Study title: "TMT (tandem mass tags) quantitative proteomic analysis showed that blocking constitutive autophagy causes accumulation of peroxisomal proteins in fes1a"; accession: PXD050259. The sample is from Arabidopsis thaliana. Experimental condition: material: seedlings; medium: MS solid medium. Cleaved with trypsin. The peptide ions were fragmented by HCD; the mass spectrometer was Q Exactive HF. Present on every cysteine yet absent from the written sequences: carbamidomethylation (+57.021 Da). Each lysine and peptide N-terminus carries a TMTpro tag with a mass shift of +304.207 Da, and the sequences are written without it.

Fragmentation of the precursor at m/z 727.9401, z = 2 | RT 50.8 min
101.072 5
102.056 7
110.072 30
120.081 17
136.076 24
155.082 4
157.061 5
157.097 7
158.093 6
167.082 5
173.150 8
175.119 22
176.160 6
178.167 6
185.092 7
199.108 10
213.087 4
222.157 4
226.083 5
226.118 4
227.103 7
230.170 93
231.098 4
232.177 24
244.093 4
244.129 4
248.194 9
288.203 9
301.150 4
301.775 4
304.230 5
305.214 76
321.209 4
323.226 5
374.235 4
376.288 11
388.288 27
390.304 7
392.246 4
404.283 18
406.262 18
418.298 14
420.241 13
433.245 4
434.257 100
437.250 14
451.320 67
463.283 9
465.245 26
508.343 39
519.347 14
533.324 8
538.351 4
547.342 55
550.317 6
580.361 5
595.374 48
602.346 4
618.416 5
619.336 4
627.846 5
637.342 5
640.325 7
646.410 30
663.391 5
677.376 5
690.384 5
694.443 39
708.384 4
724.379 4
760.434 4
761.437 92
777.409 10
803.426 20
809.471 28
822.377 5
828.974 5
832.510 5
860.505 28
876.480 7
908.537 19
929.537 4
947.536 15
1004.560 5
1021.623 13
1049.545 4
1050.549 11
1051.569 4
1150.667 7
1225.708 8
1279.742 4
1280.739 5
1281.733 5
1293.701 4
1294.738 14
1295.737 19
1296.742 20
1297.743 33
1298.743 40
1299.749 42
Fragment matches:
451.320 y1+
508.343 y2+
595.374 y3+
694.443 y4+
809.471 y5+
908.537 y6+
1021.623 y7+
434.257 b1+
547.342 b2+
646.410 b3+
761.437 b4+
860.505 b5+
947.536 b6+
1004.560 b7+
406.262 a1+
519.347 a2+
618.416 a3+
832.510 a5+
226.118 VSG-H2O internal
244.129 VSG internal
102.056 immonium E
305.214 cleaved tag
Peptide: EIVDVSGK
Match probability: 99%
Calculated mass: 1453.8637 Da; Precursor error: +1.3 ppm; Cleavages seen: 7 of 7; Protein match: (thale cress) hypothetical protein (At4g28480, A0A178V4Q1); Protein positions: 198-205; Species: Arabidopsis thaliana; Precursor neutral mass: 1453.866 Da; Order taken from the database: none